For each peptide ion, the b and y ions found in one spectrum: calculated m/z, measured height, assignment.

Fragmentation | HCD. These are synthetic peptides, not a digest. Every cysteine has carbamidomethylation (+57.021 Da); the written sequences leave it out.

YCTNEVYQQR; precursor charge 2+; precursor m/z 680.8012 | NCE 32
  175.119|0.13 "y1+"
  303.178|0.13 "y2+"
  324.101|0.32 "b2+"
  425.149|0.04 "b3+"
  431.236|0.22 "y3+"
  468.730|0.01 "y7++"
  519.254|0.01 "y8++"
  539.192|0.01 "b4+"
  594.299|0.69 "y4+"
  599.269|0.02 "y9++"
  668.234|0.05 "b5+"
  693.368|0.47 "y5+"
  767.303|0.01 "b6+"
  822.410|0.26 "y6+"
  930.366|0.01 "b7+"
  936.453|0.45 "y7+"
  1037.501|1.00 "y8+"
  1197.532|0.10 "y9+"

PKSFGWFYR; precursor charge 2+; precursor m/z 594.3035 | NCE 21
  175.119|0.04 "y1+"
  226.155|0.55 "b2+"
  313.187|0.08 "b3+"
  338.182|0.01 "y2+"
  460.255|0.04 "b4+"
  485.251|0.06 "y3+"
  517.277|0.02 "b5+"
  545.777|0.24 "y8++"
  671.330|0.04 "y4+"
  703.356|0.04 "b6+"
  728.352|0.13 "y5+"
  875.420|0.13 "y6+"
  962.452|1.00 "y7+"
  1013.488|0.03 "b8+"
  1090.547|0.05 "y8+"

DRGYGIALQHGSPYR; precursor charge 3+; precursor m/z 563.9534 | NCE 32
  175.119|0.21 "y1+"
  272.135|0.03 "b2+"
  331.666|0.01 "b6++"
  338.182|0.01 "y2+"
  358.677|0.59 "y6++"
  367.185|0.07 "b7++"
  422.707|0.03 "y7++"
  423.727|0.04 "b8++"
  435.235|0.15 "y3+"
  479.249|0.05 "y8++"
  514.767|0.04 "y9++"
  522.267|0.15 "y4+"
  549.242|0.14 "b5+"
  556.286|0.10 "b10++"
  571.309|0.01 "y10++"
  579.289|1.00 "y5+"
  584.797|0.06 "b11++"
  599.820|0.03 "y11++"
  628.313|0.09 "b12++"
  662.326|0.27 "b6+"
  676.839|0.01 "b13++"
  709.862|0.03 "y13++"
  716.347|0.66 "y6+"
  733.363|0.62 "b7+"
  758.371|0.03 "b14++"
  844.406|0.18 "y7+"
  846.447|0.33 "b8+"
  957.490|0.04 "y8+"
  974.505|0.36 "b9+"
  1028.527|0.02 "y9+"

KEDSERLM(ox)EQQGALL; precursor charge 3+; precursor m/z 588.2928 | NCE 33
  132.102|1.00 "y1+"
  187.090|0.01 "b3++"
  245.186|0.74 "y2+"
  258.145|0.09 "b2+"
  316.223|0.01 "y3+"
  373.172|0.10 "b3+"
  373.177|0.10 "b6++"
  429.719|0.04 "b7++"
  460.204|0.01 "b4+"
  503.237|0.12 "b8++"
  567.758|0.14 "b9++"
  631.788|0.38 "b10++"
  695.817|0.18 "b11++"
  724.328|0.56 "b12++"
  753.367|0.02 "y13++"
  758.404|0.05 "y7+"
  759.846|0.57 "b13++"
  816.388|0.07 "b14++"
  858.432|0.06 "b7+"
  1005.467|0.07 "b8+"
  1134.510|0.04 "b9+"
  1262.568|0.02 "b10+"

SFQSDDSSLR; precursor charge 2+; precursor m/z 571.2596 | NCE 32
  175.119|0.13 "y1+"
  235.108|0.23 "b2+"
  288.203|0.05 "y2+"
  346.664|0.01 "y6++"
  363.166|0.06 "b3+"
  375.235|0.10 "y3+"
  390.180|0.01 "y7++"
  450.198|0.01 "b4+"
  454.209|0.03 "y8++"
  462.267|0.38 "y4+"
  527.744|0.01 "y9++"
  577.294|0.30 "y5+"
  680.252|0.01 "b6+"
  692.321|0.26 "y6+"
  779.353|1.00 "y7+"
  907.412|0.57 "y8+"
  1054.480|0.01 "y9+"

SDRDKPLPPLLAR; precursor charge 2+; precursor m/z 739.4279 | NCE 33
  175.119|0.49 "y1+"
  203.066|0.04 "b2+"
  246.156|0.05 "y2+"
  333.719|0.03 "y6++"
  350.175|0.01 "b6++"
  359.167|0.16 "b3+"
  359.240|0.03 "y3+"
  406.717|0.01 "b7++"
  455.243|0.05 "b8++"
  472.324|0.01 "y4+"
  474.194|0.41 "b4+"
  502.834|0.02 "y9++"
  503.769|0.03 "b9++"
  560.311|0.10 "b10++"
  569.377|0.03 "y5+"
  602.289|0.15 "b5+"
  616.854|0.13 "b11++"
  638.398|1.00 "y11++"
  652.372|0.05 "b12++"
  666.430|0.31 "y6+"
  695.912|0.02 "y12++"
  699.342|0.02 "b6+"
  779.514|0.04 "y7+"
  812.426|0.15 "b7+"
  876.567|0.60 "y8+"
  909.479|0.03 "b8+"
  1004.661|0.35 "y9+"
  1119.688|0.15 "y10+"
  1232.700|0.02 "b11+"
  1303.737|0.11 "b12+"

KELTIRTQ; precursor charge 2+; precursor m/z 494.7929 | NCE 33
  147.076|0.18 "y1+"
  248.124|0.07 "y2+"
  258.145|0.15 "b2+"
  309.682|0.01 "y5++"
  366.224|0.01 "y6++"
  371.229|0.15 "b3+"
  371.235|0.15 "b6++"
  404.225|0.13 "y3+"
  421.758|0.03 "b7++"
  472.277|0.05 "b4+"
  517.309|0.19 "y4+"
  585.361|0.02 "b5+"
  618.357|0.52 "y5+"
  731.441|1.00 "y6+"
  741.462|0.02 "b6+"
  860.484|0.81 "y7+"